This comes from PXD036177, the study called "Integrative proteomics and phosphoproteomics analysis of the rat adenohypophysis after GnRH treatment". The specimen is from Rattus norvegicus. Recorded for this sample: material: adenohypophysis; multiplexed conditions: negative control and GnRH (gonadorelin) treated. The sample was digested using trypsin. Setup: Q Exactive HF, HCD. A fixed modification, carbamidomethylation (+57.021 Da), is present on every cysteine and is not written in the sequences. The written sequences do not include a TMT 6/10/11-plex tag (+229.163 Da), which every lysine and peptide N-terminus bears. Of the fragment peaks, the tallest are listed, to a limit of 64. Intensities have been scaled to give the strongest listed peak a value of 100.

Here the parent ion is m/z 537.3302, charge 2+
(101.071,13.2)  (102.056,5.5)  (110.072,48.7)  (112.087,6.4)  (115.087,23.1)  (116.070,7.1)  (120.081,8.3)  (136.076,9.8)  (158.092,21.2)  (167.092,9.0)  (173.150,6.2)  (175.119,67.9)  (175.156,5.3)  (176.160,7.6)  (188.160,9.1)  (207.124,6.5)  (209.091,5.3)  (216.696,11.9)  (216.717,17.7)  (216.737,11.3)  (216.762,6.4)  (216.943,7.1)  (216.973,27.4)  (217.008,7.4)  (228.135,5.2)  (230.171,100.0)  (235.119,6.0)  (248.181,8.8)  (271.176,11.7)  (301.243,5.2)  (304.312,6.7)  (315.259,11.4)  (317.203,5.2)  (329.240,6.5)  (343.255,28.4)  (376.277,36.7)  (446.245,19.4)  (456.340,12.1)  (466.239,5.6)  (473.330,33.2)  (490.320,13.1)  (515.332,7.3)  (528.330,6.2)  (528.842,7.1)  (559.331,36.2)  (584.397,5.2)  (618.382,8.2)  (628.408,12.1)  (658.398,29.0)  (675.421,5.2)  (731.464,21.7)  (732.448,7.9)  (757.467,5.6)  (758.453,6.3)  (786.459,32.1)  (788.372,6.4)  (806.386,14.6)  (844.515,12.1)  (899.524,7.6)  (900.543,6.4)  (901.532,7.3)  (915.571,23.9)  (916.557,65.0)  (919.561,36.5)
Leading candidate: SEIVQLR
Match probability: 99%
Other possibilities: -
Explained intensity: 37%
Backbone bonds with an ion: 6 of 6
Protein: Vigilin (Hdlbp, Q9Z1A6)
Organism: Rattus norvegicus
Residues the ladder does not order: none
Matched peaks: immonium Q = 101.071, immonium E = 102.056, immonium R-NH3 = 112.087, y1-NH3 = 158.092, y1 = 175.119, cleaved tag = 230.171, y2-NH3 = 271.176, b1 = 317.203, b2 = 446.245, y4 = 515.332, precursor-H2O++ = 528.330, b3 = 559.331, y5 = 628.408, b4 = 658.398, y6 = 757.467, b5 = 786.459